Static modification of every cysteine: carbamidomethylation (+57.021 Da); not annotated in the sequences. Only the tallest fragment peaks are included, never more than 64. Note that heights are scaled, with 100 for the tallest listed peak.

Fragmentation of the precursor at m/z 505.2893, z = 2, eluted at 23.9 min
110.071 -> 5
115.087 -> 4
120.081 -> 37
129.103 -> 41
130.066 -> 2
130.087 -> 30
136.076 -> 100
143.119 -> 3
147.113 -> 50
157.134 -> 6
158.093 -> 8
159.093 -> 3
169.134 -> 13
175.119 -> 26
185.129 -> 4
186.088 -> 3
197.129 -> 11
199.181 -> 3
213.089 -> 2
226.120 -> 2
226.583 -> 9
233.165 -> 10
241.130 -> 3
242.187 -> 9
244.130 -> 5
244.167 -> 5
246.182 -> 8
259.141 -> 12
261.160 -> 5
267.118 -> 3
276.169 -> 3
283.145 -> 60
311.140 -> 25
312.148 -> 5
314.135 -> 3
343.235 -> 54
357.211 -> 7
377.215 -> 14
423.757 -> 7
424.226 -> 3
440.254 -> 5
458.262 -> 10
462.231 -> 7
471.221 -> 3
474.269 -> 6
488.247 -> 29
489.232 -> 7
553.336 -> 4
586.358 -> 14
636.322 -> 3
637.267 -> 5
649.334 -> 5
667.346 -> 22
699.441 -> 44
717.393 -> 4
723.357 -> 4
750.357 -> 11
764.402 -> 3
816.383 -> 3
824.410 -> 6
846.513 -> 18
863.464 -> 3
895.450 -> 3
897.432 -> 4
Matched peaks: 147.113 is y1, 246.182 is y2, 343.235 is y3, 458.262 is y4, 586.358 is y5, 699.441 is y6, 846.513 is y7, 423.757 is y7²⁺, 311.140 is b2, 424.226 is b3, 667.346 is b5, 764.402 is b6, 863.464 is b7, 129.103 is y1-H2O, 130.087 is y1-NH3, 440.254 is y4-H2O, 649.334 is b5-H2O, 283.145 is a2, 169.134 is PV-CO internal, 197.129 is PV internal, 213.089 is DP internal, 233.165 is FL-CO internal, 242.187 is LK internal, 244.130 is KD internal, 261.160 is FL internal, 357.211 is LKD internal, 120.081 is imm(F), 136.076 is imm(Y)
Rank 1: YFLKDPVK (almost certain, 99%)
Mods: none; Calculated monoisotopic mass: 1008.5644 Da; Bonds covered: 7 of 7; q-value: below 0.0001; Order not fixed by the main ion series: none

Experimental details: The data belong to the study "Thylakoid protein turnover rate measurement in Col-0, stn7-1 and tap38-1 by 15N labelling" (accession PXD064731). Material from Arabidopsis thaliana was analysed. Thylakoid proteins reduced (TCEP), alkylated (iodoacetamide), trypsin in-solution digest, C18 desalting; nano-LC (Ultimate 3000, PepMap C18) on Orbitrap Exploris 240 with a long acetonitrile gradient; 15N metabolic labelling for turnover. The sample: strain: Col-0; genotype: wild type; treatment: 15N metabolic labelling. Protease: trypsin. Which instrument and fragmentation? Orbitrap Exploris 240 and HCD.